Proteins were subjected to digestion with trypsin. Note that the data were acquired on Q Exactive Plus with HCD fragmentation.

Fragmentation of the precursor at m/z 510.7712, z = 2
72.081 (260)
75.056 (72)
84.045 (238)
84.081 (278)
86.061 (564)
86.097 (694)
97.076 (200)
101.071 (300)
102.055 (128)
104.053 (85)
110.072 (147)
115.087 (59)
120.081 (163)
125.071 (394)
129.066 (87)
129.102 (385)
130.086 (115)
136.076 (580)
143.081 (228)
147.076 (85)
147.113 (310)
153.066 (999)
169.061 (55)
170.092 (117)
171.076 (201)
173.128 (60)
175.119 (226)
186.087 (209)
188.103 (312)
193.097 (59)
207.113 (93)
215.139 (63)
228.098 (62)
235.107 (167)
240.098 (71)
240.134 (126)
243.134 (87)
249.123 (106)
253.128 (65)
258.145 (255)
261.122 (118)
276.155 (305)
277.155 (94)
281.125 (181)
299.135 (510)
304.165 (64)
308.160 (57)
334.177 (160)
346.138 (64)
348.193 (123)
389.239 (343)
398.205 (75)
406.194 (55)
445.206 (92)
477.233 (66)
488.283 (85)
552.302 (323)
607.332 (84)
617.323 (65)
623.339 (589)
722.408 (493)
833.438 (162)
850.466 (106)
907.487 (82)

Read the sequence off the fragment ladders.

Precursor m/z 510.7712, charge 2+, neutral mass 1019.528 Da.

y series (read from the C-terminus; start 19.018, water plus a proton):
y1 147.113: +128.095 = K
y2 276.155: +129.042 = E
y3 389.239: +113.084 = L/I
y4 552.302: +163.063 = Y
y5 623.339: +71.037 = A
y6 722.408: +99.069 = V
y7 850.466: +128.058 = Q
y8 907.487: +57.021 = G
Mass difference, last y ion to MH+: 113.05 = A with the terminal +42.01

The b-ion series, read from the N-terminus, with a start of 1.007 (one proton):
b 171.076: +170.069 = an unread stretch
b 299.135: +128.059 = Q
b 398.205: +99.070 = V

Matched to [Acetyl]-AGQVAYLEK, 1019.529 Da calc. Caveat: nothing in these steps tells L from I.

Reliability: 85%
Fragment annotation: 147.113: y1, 276.155: y2, 389.239: y3, 552.302: y4, 623.339: y5, 722.408: y6, 850.466: y7, 907.487: y8, 171.076: b2, 299.135: b3, 398.205: b4, 129.102: y1-H2O, 130.086: y1-NH3, 258.145: y2-H2O, 833.438: y7-NH3, 153.066: b2-H2O, 281.125: b3-H2O, 86.061: a1, 143.081: a2, 186.087: GQ internal, 207.113: AY-CO internal, 215.139: LE-CO internal, 235.107: AY internal, 243.134: LE internal, 277.155: YL internal, 334.177: VAY internal, 348.193: AYL internal, 406.194: YLE internal, 477.233: AYLE internal, 72.081: imm. V, 84.045: imm. E-H2O, 84.081: imm. K-NH3, 86.097: imm. L/I, 101.071: imm. Q, 102.055: imm. E, 136.076: imm. Y